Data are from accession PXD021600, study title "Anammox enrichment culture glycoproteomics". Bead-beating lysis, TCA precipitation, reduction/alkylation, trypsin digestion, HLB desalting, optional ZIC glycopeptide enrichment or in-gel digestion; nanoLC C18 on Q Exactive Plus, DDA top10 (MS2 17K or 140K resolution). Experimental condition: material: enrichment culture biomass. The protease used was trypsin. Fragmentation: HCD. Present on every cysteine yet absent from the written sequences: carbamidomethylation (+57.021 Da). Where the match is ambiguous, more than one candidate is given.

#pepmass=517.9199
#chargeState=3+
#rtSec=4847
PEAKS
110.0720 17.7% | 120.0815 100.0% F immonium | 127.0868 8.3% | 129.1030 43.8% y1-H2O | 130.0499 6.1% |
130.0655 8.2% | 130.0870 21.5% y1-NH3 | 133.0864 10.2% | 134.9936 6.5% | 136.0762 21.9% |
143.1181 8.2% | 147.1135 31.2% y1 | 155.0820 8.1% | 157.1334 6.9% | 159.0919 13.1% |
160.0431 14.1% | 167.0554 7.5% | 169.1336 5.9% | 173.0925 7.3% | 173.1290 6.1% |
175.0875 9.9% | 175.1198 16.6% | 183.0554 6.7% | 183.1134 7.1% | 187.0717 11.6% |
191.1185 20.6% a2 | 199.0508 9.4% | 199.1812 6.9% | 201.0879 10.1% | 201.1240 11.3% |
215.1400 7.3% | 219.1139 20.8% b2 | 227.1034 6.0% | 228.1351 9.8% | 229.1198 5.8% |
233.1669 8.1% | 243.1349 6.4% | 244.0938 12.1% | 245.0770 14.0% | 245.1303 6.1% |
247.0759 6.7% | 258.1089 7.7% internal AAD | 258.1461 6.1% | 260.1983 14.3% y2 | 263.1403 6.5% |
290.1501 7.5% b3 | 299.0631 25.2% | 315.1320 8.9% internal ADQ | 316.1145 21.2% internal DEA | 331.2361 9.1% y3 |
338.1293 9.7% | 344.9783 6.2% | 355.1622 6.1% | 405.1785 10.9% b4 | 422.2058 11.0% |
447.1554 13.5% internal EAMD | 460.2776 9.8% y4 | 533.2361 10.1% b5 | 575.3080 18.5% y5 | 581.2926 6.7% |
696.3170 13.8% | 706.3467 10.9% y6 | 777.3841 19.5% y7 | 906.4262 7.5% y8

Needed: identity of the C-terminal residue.
That is lysine (K).

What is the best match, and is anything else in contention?
FAADQLEAMDEAIK (firm, 99%)

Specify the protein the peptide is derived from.
Putative hydroxylamine oxidoreductase hao (hao, Q1Q7J1, Kuenenia stuttgartiensis), residues 420 to 433.

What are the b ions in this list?
b2, b3, b4 and b5.

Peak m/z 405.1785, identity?
mz=405.1785; ion=b4; description=the first 4 residues (FAAD), charge 1+

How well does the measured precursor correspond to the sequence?
By calculation the m/z is 517.9168, which means an error of +5.9 ppm.